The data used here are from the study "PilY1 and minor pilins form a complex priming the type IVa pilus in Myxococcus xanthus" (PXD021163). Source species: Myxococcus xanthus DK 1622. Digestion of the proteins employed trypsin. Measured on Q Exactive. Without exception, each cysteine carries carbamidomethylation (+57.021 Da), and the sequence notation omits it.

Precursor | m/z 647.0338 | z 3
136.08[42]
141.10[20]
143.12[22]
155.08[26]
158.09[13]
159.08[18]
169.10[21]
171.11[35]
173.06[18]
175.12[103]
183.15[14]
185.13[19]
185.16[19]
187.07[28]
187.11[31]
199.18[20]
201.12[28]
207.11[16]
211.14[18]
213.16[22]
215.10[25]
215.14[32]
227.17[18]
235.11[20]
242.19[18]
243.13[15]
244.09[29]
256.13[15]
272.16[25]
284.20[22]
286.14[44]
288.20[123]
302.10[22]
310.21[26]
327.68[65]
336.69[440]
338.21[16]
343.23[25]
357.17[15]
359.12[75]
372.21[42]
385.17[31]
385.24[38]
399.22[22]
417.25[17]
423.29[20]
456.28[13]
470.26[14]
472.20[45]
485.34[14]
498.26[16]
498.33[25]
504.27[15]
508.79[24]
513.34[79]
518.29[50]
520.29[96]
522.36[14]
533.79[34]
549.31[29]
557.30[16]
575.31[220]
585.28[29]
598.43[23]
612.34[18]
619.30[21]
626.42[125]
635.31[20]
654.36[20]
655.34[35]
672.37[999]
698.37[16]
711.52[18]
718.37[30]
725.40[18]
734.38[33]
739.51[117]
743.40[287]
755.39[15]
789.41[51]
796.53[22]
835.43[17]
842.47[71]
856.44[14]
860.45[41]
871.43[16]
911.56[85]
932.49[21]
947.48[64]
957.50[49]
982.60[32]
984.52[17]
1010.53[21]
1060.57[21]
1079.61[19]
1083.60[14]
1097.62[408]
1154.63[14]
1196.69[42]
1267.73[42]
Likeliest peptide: KLTGLLLGDADVAPGTELR
Confidence in the match: 0.99
PTMs: none
Elemental formula: C85H147N23O28
Mass error: +0.5 ppm
Explained intensity: 81%
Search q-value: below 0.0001
Precursor neutral mass: 1938.080 Da
Ion assignments:
* 141.10 = internal AP-CO
* 143.12 = internal GL-CO
* 155.08 = internal PG
* 158.09 = y1-NH3
* 159.08 = internal TG
* 169.10 = internal AP
* 171.11 = internal GL
* 173.06 = internal GD
* 175.12 = y1
* 187.07 = internal DA
* 187.11 = internal DV-CO
* 199.18 = internal LL-CO
* 215.10 = internal DV
* 215.14 = internal LT
* 227.17 = internal LL
* 242.19 = b2
* 243.13 = internal EL
* 244.09 = internal GDA
* 256.13 = internal PGT
* 272.16 = internal LTG
* 284.20 = internal GLL
* 286.14 = internal LGD
* 288.20 = y2
* 302.10 = internal DAD
* 327.68 = y6-H2O++
* 336.69 = y6++
* 343.23 = b3
* 357.17 = internal LGDA
* 359.12 = internal GDAD
* 372.21 = y7++
* 385.17 = internal PGTE
* 385.24 = internal LTGL
* 399.22 = internal LLGD
* 417.25 = y3
* 456.28 = b9++
* 485.34 = a5
* 498.26 = internal PGTEL
* 513.34 = b5
* 518.29 = y4
* 549.31 = b11++
* 557.30 = y5-H2O
* 575.31 = y5
* 598.43 = a6
* 626.42 = b6
* 654.36 = y6-H2O
* 655.34 = y6-NH3
* 672.37 = y6
* 711.52 = a7
* 725.40 = y7-H2O
* 739.51 = b7
* 743.40 = y7
* 796.53 = b8
* 842.47 = y8
* 911.56 = b9
* 957.50 = y9
* 982.60 = b10
* 1010.53 = y10-H2O
* 1079.61 = b11-H2O
* 1097.62 = b11
* 1196.69 = b12
* 1267.73 = b13
Another precursor seems to contribute: FSLSAAVDESLR [z=2] - b2 235.11, y4 504.27, y5 619.30, y6 718.37, y7 789.41, y8 860.45, y9 947.48, y10 1060.57